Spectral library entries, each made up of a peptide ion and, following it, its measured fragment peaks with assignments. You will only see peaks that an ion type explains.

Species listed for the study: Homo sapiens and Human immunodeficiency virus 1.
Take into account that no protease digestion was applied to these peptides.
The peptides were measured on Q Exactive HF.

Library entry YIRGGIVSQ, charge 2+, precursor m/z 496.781
(72.081,40) Imm-V
(84.044,11) Imm-Q-NH3
(86.096,26) Imm-L/I
(101.071,9) Imm-Q
(130.050,40) y1-NH3
(136.075,17) Imm-Y
(143.118,3) int. GI-CO
(147.076,80) y1
(171.112,3) int. GI
(187.107,3) int. VS
(216.098,14) y2-H2O
(217.082,35) y2-NH3
(228.134,1) int. GGI
(234.108,100) y2
(249.159,9) a2
(277.154,1) b2
(315.166,3) y3-H2O
(333.176,3) y3
(423.743,1) b8(2+)
(433.255,3) b3
(487.774,2) precursor-H2O(2+)
(547.297,3) b5
(632.386,20) a6
(643.355,1) b6-NH3
(660.381,33) b6
(716.403,4) y7
(731.454,44) a7
(759.449,46) b7
(818.486,7) a8
(828.470,6) b8-H2O
(846.481,12) b8
Certainty: secure, 99%